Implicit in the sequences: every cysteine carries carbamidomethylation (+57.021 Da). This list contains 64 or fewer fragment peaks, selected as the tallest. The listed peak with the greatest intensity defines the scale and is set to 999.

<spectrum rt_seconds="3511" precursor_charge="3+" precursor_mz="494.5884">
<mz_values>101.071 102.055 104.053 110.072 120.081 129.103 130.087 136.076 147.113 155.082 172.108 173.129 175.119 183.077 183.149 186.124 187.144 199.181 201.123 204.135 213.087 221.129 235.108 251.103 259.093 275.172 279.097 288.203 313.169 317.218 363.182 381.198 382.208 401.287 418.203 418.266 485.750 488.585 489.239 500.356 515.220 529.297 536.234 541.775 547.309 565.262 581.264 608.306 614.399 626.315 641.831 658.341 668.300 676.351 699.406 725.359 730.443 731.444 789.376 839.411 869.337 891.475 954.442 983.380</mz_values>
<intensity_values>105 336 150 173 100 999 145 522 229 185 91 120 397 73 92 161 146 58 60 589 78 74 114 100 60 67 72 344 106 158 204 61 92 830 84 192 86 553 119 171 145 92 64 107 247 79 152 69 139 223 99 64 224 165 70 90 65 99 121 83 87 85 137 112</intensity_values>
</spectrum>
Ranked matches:
  QASLKDYEETIGK [0.99]
Calculated mass: 1480.7409 Da; Precursor error: +1.6 ppm; Bond coverage: 10 of 12; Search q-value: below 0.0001; Source protein: Alpha-aminoadipic semialdehyde dehydrogenase (Aldh7a1, Q9DBF1); Residues: 82-94; Organism: Mus musculus; Observed mass: 1480.743 Da; Residues the ladder does not order: Q1-A2, S3-L4
Fragment ions: 147.113 is y1; 204.135 is y2; 317.218 is y3; 418.266 is y4; 547.309 is y5; 676.351 is y6; 839.411 is y7; 954.442 is y8; 541.775 is y9++; 641.831 is y11++; 129.103 is y1-H2O; 130.087 is y1-NH3; 186.124 is y2-H2O; 201.123 is y4-NH3++; 529.297 is y5-H2O; 658.341 is y6-H2O; 183.077 is b2-NH3; 382.208 is b4-H2O; 626.315 is b6-NH3; 313.169 is b6-H2O++; 789.376 is b7-NH3; 101.071 is a1; 172.108 is a2; 488.585 is parent-H2O+++; 536.234 is int KDYE; 102.055 is Imm-E; 136.076 is Imm-Y

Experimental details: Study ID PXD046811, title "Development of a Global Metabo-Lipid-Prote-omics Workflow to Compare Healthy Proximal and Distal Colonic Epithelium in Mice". Species sampled: Mus musculus. Enzyme: trypsin. Note that the data were acquired on Q Exactive HF-X with HCD fragmentation.